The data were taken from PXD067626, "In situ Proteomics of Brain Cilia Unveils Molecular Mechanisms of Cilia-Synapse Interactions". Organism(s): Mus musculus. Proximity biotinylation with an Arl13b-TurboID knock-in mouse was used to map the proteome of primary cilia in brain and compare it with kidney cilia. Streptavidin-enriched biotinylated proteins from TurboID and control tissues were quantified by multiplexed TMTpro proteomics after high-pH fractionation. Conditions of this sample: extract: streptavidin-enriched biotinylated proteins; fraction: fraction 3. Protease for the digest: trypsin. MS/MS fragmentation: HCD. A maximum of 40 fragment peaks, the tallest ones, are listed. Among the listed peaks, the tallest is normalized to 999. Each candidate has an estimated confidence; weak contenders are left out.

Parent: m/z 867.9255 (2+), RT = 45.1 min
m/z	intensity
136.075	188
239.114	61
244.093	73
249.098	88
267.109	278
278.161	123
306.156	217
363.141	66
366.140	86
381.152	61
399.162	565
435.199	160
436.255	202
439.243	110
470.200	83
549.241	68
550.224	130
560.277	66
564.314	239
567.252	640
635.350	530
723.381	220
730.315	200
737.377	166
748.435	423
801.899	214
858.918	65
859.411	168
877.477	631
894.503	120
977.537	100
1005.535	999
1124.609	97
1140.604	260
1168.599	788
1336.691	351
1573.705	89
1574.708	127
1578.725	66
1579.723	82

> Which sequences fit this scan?
[TMTpro]-MQALEQYPAHEN
How sure: high

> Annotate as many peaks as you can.
136.075 = Y immonium, 239.114 = internal HE-CO, 244.093 = y2-H2O, 249.098 = internal HE-H2O, 267.109 = internal HE, 306.156 = internal PAH, 381.152 = y3-H2O, 399.162 = y3, 435.199 = internal PAHE, 436.255 = b1, 470.200 = y4, 549.241 = y5-H2O, 550.224 = y5-NH3, 564.314 = b2, 567.252 = y5, 635.350 = b3, 730.315 = y6, 737.377 = b10 2+, 748.435 = b4, 801.899 = b11 2+, 858.918 = precursor-H2O 2+, 859.411 = precursor-NH3 2+, 877.477 = b5, 977.537 = a6, 1005.535 = b6, 1140.604 = a7, 1168.599 = b7, 1336.691 = b9

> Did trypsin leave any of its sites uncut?
None present.

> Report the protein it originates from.
mRNA cap guanine-N(7) methyltransferase (Rnmt, Q9D0L8), residues 404 to 415.

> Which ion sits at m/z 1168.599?
That peak, m/z 1168.599, is b7: the first 7 residues (MQALEQY), charge 1+.

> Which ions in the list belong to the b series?
b1, b2, b3, b4, b5, b6, b7, b9, b10 and b11.